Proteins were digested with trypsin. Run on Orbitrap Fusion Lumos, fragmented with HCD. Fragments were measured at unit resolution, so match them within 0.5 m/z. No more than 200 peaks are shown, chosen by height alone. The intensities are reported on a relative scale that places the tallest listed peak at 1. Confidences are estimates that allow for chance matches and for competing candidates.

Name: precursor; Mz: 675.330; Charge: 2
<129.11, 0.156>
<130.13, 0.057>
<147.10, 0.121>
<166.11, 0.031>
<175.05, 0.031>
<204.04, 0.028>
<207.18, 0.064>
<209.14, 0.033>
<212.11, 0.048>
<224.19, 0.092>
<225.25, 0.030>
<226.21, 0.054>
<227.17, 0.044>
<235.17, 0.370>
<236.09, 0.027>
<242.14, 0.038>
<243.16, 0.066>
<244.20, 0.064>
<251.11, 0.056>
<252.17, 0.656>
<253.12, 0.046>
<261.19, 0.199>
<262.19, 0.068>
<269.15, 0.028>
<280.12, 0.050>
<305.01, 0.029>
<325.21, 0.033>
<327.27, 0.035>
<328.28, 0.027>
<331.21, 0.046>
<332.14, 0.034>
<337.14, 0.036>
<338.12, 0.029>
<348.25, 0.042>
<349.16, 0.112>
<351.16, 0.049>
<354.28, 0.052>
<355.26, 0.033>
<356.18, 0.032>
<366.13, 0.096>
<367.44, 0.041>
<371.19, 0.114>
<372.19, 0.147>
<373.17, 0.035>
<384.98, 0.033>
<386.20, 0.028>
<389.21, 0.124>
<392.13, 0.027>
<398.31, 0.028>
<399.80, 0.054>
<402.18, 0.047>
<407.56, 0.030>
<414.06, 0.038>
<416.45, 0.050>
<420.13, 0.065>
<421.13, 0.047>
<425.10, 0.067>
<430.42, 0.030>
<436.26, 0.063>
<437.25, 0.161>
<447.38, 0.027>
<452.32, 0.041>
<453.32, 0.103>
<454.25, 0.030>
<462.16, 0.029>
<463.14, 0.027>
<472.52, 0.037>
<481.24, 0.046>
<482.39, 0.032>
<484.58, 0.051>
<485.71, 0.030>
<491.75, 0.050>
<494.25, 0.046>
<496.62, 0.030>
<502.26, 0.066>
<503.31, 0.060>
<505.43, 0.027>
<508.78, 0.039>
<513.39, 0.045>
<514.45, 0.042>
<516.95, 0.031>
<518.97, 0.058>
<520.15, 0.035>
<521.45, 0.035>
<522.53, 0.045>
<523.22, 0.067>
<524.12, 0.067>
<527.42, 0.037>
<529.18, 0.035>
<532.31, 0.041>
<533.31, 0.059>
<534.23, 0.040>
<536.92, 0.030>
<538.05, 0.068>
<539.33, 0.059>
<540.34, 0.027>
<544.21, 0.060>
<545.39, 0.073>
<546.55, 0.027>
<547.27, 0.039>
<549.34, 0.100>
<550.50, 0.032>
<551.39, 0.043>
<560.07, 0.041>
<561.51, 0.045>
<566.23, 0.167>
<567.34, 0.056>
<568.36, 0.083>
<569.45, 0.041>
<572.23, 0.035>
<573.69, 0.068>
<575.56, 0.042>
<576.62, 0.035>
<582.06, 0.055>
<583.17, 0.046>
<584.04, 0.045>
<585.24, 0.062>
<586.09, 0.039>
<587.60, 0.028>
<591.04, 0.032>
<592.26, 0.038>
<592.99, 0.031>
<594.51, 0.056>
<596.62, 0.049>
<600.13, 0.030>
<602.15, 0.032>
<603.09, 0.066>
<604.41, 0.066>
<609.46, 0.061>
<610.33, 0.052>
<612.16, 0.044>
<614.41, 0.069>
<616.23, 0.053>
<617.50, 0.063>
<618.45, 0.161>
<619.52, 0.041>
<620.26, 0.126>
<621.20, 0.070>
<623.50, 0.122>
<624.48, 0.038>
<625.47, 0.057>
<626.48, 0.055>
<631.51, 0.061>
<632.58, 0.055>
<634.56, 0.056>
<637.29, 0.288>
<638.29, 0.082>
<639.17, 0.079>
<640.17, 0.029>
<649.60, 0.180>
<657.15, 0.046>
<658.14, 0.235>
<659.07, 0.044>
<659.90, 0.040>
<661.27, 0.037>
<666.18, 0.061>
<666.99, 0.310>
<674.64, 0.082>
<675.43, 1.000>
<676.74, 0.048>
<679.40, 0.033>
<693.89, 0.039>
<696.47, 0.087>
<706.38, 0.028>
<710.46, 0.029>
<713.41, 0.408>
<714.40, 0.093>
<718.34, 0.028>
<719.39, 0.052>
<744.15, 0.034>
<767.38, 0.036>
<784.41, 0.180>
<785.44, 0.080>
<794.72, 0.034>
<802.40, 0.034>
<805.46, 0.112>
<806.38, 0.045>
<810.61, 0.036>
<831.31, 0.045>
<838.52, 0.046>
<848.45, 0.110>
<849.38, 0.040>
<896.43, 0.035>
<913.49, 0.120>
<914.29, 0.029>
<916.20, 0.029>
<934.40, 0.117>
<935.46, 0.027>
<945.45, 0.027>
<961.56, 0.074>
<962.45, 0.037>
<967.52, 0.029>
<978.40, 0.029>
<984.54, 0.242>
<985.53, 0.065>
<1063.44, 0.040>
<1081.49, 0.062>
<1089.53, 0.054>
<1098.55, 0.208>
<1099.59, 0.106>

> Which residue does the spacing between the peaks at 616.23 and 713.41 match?
Gap 97.18: proline (P), residue mass 97.05.

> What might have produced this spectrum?
NHNAEAPNLQNK (very strong, 99%)

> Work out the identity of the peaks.
252.17 (b_2), 713.41 (y_6), 235.17 (b_2-NH3), 637.29 (b_6), 984.54 (y_9), 1098.55 (y_10), 261.19 (y_2), 784.41 (y_7), 566.23 (b_5), 437.25 (b_4), 618.45 (y_11 2+), 129.11 (y_1-H2O), 372.19 (y_3-NH3), 620.26 (b_6-NH3), 389.21 (y_3), 147.10 (y_1), 913.49 (y_8), 371.19 (y_3-H2O), 349.16 (b_3-NH3), 848.45 (b_8), 1099.59 (y_10 13C), 366.13 (b_3), 714.40 (y_6 13C), 224.19 (a_2), 638.29 (b_6 13C), 785.44 (y_7 13C), 502.26 (y_4), 243.16 (y_2-H2O), 420.13 (b_4-NH3), 985.53 (y_9 13C), 567.34 (b_5 13C), 1089.53 (b_10), 616.23 (y_5), 831.31 (b_8-NH3), 849.38 (b_8 13C), 767.38 (y_7-NH3), 373.17 (y_3-NH3 13C), 896.43 (y_8-NH3), 967.52 (y_9-NH3)

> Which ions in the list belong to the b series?
b2, b3, b4, b5, b6, b8 and b10.

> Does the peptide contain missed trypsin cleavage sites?
None present.

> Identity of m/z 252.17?
Peak m/z 252.17 -> b_2: the first 2 residues (NH), charge 1+.

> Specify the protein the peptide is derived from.
Calcium-activated chloride channel regulator 3A-1 (Clca3a1, Q9QX15), residues 254 to 265; number of other genes with the same peptide: 1.